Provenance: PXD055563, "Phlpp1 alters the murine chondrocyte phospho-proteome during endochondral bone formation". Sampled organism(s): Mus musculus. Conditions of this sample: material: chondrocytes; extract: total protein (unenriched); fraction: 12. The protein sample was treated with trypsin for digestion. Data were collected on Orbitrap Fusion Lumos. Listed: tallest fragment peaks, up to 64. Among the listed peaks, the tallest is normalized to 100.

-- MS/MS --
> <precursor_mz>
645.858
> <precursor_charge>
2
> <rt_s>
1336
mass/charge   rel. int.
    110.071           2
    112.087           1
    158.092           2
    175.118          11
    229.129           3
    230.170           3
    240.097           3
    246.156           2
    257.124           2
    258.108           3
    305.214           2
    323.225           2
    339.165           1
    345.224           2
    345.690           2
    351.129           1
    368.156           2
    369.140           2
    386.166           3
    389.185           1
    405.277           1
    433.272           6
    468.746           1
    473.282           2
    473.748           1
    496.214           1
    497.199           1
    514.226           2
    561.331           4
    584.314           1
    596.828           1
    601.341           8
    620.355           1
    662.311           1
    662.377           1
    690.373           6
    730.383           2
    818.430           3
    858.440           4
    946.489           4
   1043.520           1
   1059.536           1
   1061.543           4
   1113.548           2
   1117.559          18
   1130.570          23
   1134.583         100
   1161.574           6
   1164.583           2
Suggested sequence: [TMTpro]-QQEQQVAR, confident
Mods: a TMTpro tag on the N-terminus | Matched intensity: 28% | Backbone bonds with an ion: 7 of 7 | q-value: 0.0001 | Organism: Mus musculus
Marked peaks:
112.087 immonium R-NH3
158.092 y1-NH3
175.118 y1
229.129 y2-NH3
246.156 y2
305.214 whole tag
345.224 y3
368.156 internal QEQ-H2O
386.166 internal QEQ
405.277 a1
433.272 b1
473.282 y4
514.226 internal QEQQ
561.331 b2
584.314 y5-NH3
601.341 y5
662.377 a3
690.373 b3
730.383 y6
818.430 b4
858.440 y7
946.489 b5